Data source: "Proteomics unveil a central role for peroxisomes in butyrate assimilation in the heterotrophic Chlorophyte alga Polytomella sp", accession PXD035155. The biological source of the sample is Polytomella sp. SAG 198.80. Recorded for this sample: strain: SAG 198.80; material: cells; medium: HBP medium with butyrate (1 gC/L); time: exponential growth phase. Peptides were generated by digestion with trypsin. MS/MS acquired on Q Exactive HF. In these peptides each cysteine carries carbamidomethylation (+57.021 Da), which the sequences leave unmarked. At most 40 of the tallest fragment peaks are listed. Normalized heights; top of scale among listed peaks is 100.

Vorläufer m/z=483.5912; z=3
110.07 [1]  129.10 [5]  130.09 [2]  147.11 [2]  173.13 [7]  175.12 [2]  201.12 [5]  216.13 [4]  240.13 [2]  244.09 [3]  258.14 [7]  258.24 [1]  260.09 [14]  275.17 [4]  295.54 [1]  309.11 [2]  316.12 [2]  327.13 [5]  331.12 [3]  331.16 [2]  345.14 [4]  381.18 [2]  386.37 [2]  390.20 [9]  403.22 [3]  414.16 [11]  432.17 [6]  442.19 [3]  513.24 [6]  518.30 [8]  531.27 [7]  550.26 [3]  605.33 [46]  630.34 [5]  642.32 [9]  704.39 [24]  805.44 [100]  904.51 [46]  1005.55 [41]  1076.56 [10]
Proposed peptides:
* ISGDATVTVSKDQK | confident
Modifications: none
Elemental formula: C60H105N17O24
Error: -0.0 ppm
Explained intensity: 81%
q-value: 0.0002
Observed mass: 1447.752 Da
Stretches of unproven order: I1-S2, D4-A5
Assignments: y1 = 147.11; y2 = 275.17; y3 = 390.20; y4 = 518.30; y5 = 605.33; y6 = 704.39; y7 = 805.44; y7++ = 403.22; y8 = 904.51; y9 = 1005.55; b2 = 201.12; b3 = 258.14; y1-H2O = 129.10; y1-NH3 = 130.09; b3-H2O = 240.13; a2 = 173.13; internal-SK = 216.13; internal-DQ = 244.09; internal-SGD = 260.09; internal-SGDA = 331.12; internal-SKD = 331.16; internal-GDAT = 345.14